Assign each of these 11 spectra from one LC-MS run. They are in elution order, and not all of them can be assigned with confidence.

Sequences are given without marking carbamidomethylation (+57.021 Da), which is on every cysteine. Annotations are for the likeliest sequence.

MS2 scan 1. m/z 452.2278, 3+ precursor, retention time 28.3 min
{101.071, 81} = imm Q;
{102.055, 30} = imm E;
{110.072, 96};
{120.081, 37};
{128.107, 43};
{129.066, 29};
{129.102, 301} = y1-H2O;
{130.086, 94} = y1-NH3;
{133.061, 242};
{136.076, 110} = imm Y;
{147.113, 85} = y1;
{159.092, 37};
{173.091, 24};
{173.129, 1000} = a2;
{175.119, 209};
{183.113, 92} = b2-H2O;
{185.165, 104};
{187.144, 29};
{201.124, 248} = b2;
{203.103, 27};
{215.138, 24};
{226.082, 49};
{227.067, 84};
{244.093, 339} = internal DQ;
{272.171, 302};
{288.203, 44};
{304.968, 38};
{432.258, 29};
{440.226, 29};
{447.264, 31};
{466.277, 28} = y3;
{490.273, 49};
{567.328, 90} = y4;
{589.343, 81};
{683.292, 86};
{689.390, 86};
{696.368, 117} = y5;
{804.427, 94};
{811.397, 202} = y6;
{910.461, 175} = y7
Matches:
#1 SLDQVDETYRK at M+1 | high
Chemical formula: C57H92N16O22
Bond coverage: 7 of 10
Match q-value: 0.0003
Protein match: Exocyst complex component Sec6 (DPMN_183114, A0A9D4DH04)

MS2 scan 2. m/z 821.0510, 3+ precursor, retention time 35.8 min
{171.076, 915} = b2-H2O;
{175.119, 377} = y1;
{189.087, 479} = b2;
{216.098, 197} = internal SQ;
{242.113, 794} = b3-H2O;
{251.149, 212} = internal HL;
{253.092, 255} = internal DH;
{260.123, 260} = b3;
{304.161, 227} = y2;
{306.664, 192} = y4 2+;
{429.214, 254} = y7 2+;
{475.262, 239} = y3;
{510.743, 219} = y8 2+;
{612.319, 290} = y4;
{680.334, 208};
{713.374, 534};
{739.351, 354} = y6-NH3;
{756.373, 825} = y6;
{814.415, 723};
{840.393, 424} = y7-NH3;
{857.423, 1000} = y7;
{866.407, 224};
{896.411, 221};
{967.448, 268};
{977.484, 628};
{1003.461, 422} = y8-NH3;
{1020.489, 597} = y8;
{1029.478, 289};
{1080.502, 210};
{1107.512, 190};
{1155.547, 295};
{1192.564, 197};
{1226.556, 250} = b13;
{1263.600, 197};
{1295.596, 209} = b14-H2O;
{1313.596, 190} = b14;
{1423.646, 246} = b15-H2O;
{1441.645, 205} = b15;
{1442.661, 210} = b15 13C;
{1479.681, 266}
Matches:
#1 TSATGGVDHLTDASQYTGSHK[Carbamyl]ER | fairly high
Chemical formula: C100H157N33O40
Bond coverage: 11 of 22
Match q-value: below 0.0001

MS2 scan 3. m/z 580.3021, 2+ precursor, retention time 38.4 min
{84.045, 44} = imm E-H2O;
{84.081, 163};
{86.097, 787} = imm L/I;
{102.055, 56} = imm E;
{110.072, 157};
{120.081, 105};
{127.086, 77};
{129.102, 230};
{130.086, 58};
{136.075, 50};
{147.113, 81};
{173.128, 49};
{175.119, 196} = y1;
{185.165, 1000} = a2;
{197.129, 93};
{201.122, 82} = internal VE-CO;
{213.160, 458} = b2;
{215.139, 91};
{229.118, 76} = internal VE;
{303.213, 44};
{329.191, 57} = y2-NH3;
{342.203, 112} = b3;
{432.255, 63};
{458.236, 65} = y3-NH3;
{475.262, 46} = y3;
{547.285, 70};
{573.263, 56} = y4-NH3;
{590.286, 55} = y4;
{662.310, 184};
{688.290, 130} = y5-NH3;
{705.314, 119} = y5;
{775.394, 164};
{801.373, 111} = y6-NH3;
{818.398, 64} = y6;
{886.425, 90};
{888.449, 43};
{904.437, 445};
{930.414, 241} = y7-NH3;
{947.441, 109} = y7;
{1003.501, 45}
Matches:
#1 LVEIDDEK[Carbamyl]R | medium

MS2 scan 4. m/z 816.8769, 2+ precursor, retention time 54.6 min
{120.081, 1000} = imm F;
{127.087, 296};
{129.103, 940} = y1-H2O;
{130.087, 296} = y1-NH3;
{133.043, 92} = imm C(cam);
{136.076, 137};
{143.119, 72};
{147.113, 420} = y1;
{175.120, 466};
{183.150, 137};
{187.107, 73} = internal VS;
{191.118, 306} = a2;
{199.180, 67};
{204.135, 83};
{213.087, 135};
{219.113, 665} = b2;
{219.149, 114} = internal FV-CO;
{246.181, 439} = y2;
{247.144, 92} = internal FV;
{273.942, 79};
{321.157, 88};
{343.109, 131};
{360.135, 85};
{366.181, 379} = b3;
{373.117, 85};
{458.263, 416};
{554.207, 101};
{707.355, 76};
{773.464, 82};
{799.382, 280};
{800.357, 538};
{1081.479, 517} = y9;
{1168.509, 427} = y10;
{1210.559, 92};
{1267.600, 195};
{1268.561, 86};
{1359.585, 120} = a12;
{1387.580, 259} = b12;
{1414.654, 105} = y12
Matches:
#1 FAFVSPCNANQEVK, carrying a sodium ion in place of a proton (+21.982 Da) at an undetermined site | low

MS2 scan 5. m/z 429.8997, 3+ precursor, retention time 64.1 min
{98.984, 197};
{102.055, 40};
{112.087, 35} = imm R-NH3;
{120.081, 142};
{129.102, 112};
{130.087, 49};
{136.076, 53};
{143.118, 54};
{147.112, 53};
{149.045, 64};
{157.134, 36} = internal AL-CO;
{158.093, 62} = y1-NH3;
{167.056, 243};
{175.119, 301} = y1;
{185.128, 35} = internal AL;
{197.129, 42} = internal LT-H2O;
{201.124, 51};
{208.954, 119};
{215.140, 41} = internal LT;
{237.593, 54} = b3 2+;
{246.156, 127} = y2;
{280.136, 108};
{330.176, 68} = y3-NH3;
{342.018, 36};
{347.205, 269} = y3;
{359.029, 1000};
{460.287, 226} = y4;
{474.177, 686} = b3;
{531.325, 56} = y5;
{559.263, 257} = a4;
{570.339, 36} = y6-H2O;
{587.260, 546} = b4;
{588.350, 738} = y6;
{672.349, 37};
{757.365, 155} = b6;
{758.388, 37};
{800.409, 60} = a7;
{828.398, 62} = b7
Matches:
#1 [Acetyl]-CRDIIGALTAR | fairly high
Chemical formula: C53H94N18O17S
Bond coverage: 8 of 10
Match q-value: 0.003

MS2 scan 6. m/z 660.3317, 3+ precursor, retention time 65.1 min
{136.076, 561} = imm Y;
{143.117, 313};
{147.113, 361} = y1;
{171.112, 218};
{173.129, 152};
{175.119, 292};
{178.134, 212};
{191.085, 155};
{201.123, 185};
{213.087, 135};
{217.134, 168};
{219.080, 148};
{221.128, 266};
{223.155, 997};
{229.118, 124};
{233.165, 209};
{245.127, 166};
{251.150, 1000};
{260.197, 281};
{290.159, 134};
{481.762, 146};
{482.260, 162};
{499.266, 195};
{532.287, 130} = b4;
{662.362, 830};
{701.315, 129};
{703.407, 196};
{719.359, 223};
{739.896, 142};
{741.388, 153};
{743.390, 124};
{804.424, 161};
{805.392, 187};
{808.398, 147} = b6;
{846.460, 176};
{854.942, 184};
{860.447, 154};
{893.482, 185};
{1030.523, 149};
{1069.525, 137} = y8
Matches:
#1 RLDFFETPDYDYLRK at M+1 | low
#2 DIELAAQM[Oxidation]TPPGGRDHVR | very low

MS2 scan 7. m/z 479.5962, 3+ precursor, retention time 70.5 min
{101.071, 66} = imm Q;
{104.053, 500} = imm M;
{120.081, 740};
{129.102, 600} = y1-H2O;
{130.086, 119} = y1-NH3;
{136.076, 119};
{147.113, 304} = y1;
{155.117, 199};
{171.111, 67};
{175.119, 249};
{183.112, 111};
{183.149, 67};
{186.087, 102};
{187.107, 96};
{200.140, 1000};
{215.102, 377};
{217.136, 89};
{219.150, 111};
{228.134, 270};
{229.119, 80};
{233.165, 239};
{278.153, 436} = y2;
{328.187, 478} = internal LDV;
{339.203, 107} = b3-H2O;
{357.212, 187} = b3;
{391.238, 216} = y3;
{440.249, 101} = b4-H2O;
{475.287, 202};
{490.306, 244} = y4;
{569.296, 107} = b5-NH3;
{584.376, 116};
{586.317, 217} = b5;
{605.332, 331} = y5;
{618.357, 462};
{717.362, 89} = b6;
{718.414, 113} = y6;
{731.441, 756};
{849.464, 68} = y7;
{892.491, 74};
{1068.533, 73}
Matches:
#1 KLDTQMLDVLMK at M+2 | high
Chemical formula: C62H111N15O19S2
Bond coverage: 8 of 11
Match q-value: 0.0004
Protein match: Actin-related protein 2/3 complex subunit 5 (DPMN_111795, A0A9D4KEX7)

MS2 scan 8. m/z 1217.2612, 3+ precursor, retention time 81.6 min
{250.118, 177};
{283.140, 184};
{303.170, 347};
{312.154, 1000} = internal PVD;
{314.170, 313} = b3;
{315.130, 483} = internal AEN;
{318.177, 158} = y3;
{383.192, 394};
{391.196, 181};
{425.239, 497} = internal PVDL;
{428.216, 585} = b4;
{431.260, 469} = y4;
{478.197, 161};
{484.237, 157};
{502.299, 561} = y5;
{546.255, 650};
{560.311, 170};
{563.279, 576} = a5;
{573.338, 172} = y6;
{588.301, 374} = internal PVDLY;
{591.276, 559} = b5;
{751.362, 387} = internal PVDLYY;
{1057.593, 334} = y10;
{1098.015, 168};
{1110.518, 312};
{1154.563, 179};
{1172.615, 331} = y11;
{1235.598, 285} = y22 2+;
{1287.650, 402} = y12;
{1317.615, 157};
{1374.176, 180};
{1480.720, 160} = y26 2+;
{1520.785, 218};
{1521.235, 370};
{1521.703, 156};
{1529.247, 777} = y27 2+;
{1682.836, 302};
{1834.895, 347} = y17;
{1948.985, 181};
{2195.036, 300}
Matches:
#1 LAENYPVDLYYLMDLSNSMKDDKENLAALGNK at M+2 | fairly high
Chemical formula: C160H251N39O54S2
Bond coverage: 13 of 31
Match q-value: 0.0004

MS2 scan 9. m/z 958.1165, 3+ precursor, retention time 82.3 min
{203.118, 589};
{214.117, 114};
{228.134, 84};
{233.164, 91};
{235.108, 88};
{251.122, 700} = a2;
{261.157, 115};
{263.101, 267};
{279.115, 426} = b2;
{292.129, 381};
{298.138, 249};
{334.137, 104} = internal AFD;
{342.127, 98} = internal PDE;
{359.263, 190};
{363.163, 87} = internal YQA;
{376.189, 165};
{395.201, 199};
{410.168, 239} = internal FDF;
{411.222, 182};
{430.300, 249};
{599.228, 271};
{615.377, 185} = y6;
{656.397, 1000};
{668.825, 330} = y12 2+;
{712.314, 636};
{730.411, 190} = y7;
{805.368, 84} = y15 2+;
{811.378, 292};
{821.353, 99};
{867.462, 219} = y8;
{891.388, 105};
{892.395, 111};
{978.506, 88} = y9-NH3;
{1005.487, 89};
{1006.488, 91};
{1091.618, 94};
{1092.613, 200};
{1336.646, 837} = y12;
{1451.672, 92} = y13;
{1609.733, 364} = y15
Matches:
#1 FMYQAFDFLVSADPDEQHDLGANLK at M+1 | fairly high
Chemical formula: C130H187N31O41S
Bond coverage: 7 of 24
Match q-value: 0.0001
Protein match: Hydroxylamine reductase (DPMN_015673, A0A9D4S3U6)

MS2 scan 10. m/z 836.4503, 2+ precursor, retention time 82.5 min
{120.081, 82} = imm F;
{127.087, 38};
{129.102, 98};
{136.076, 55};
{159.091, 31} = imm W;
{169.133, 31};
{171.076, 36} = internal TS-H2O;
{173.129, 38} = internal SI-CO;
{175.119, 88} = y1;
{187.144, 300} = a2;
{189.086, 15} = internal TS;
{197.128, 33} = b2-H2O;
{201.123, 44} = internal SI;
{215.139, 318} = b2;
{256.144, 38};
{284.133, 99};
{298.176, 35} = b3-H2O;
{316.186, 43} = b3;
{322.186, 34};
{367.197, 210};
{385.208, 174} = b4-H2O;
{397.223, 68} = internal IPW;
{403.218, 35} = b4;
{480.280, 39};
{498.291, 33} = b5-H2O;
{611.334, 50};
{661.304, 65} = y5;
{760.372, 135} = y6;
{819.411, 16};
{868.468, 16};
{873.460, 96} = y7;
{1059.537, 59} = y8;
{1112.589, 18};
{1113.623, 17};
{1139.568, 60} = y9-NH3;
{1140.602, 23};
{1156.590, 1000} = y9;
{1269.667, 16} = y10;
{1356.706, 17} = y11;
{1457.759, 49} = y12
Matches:
#1 TITSIPWIVFNN[Ammonia-loss]QR | very low
#2 TITSIPWIVFN[Ammonia-loss]NQR | very low
#3 TITSIPWIVFNNQ[Ammonia-loss]R | very low

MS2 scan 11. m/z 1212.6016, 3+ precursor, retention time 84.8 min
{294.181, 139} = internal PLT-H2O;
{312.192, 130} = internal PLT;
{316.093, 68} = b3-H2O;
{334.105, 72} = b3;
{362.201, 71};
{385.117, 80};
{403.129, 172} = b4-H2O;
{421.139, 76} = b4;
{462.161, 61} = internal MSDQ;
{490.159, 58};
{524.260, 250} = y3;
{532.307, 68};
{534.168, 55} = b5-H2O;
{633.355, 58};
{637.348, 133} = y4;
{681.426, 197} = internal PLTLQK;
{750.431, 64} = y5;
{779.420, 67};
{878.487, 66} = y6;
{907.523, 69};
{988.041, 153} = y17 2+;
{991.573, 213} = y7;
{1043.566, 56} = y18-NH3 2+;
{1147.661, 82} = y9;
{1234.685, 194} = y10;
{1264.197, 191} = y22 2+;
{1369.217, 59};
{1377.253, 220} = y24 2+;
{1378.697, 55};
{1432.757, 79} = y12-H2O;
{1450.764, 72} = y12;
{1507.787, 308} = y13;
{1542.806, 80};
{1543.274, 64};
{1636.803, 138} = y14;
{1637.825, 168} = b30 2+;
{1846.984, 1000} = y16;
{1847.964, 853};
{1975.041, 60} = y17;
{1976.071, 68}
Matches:
#1 DMSSMSDQPEPLTLQKPIEGSESGVLQLIYWR at M+1 | fairly high
Chemical formula: C159H252N40O53S2
Bond coverage: 17 of 31
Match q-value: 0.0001
Protein match: Reticulon-like protein (DPMN_095637, A0A9D4L6V8)

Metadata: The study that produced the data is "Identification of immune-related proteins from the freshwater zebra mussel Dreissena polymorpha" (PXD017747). Sample source (organism): Dreissena polymorpha. The protease here was trypsin. Spectra from Q Exactive HF.